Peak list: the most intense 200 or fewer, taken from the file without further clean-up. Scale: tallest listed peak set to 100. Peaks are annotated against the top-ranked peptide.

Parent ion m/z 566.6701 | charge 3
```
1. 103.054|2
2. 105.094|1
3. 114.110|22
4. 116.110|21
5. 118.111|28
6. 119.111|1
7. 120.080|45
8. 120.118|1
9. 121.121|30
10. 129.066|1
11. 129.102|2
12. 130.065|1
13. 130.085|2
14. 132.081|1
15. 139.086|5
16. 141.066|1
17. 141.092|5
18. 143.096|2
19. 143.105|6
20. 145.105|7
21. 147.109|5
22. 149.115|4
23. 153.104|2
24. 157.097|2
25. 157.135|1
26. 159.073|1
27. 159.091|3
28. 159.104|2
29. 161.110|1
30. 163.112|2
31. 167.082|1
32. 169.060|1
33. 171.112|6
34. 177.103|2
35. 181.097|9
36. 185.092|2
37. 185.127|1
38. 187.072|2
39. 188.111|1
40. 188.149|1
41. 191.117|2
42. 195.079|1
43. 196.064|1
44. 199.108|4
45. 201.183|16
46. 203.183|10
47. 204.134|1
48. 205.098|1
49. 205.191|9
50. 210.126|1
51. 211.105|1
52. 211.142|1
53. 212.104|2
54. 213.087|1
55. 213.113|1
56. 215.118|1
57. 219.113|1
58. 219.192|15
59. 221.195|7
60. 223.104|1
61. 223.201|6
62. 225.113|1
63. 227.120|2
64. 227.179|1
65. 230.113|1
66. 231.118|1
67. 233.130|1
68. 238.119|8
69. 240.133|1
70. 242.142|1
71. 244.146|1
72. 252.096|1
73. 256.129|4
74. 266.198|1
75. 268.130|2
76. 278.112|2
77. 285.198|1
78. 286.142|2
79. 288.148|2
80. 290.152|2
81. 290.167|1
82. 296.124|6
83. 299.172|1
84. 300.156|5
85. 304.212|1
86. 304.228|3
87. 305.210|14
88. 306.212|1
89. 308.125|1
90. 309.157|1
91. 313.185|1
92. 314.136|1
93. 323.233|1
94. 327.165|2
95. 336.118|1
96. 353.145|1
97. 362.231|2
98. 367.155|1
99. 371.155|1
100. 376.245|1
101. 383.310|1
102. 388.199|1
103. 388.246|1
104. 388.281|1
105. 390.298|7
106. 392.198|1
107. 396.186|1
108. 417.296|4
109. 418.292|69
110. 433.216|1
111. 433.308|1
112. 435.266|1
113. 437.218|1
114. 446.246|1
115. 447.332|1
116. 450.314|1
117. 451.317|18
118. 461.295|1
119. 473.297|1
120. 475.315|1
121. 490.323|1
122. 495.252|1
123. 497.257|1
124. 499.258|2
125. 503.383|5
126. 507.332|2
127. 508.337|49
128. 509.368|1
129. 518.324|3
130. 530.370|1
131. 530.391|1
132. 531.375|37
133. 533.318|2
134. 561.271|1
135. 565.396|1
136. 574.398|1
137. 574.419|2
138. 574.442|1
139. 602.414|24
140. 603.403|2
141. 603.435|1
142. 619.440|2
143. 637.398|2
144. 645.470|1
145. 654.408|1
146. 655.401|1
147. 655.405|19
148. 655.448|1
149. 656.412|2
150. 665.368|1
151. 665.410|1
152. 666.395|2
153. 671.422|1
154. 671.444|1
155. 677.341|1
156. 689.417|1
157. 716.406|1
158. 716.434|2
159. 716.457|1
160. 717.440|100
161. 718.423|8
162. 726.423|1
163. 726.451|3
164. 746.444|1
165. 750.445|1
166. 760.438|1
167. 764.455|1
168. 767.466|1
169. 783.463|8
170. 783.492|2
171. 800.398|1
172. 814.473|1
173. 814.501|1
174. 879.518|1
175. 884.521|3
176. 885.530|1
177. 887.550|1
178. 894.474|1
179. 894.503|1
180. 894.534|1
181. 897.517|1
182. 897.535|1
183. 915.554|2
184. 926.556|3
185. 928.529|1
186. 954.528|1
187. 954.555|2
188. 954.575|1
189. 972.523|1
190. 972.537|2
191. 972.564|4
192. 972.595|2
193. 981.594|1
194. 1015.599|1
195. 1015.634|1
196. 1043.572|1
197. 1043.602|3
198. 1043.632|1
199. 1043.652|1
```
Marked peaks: 451.317 -> y1 +K[iTRAQ8plex], 508.337 -> y2 +G, 655.405 -> y3 +F, 726.451 -> y4 +A, 783.463 -> y5 +G, 884.521 -> y6 +T, 418.292 -> b1 +[iTRAQ8plex]-L, 531.375 -> b2 +L, 602.414 -> b3 +A, 717.440 -> b4 +D, 814.501 -> b5 +P, 915.554 -> b6 +T, 972.564 -> b7 +G, 1043.602 -> b8 +A, 433.308 -> y1-H2O, 637.398 -> y3-H2O, 897.535 -> b6-H2O, 954.555 -> b7-H2O, 390.298 -> a1, 503.383 -> a2, 574.419 -> a3, 887.550 -> a6, 1015.599 -> a8, 129.066 -> int. GA, 171.112 -> int. PT-CO, 177.103 -> int. FG-CO, 181.097 -> int. PT-H2O, 185.092 -> int. DP-CO, 185.127 -> int. LA, 187.072 -> int. AD, 191.117 -> int. AF-CO, 199.108 -> int. PT, 205.098 -> int. FG, 212.104 -> int. TGA-H2O, 213.087 -> int. DP, 219.113 -> int. AF, 230.113 -> int. TGA, 238.119 -> int. PTG-H2O, 256.129 -> int. PTG, 296.124 -> int. DPT-H2O, 300.156 -> int. LAD, 314.136 -> int. DPT, 327.165 -> int. PTGA, 371.155 -> int. DPTG, 305.210 -> whole tag, 114.110 -> tag reporter, 116.110 -> tag reporter, 118.111 -> tag reporter, 119.111 -> tag reporter, 120.118 -> tag reporter, 121.121 -> tag reporter, 306.212 -> whole tag M+1, 656.412 -> y3 M+1, 885.530 -> y6 M+1
Top candidate: [iTRAQ8plex]-LLADPTGAFGK[iTRAQ8plex]
Confidence in the match: almost certain, 99%
Calculated monoisotopic mass: 1696.9973 Da
Error: -5.2 ppm
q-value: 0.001
Protein match: Peroxiredoxin-5 (A0ABI7YRC6)
Residues: 95-105
Species: Felis catus
Residues the ladder does not order: none

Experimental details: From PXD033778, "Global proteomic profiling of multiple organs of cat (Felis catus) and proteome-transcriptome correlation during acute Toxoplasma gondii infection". The sample under study is from Felis catus. Recorded for this sample: time: 7 days post-infection. The protease used was trypsin. Measured on TripleTOF 5600.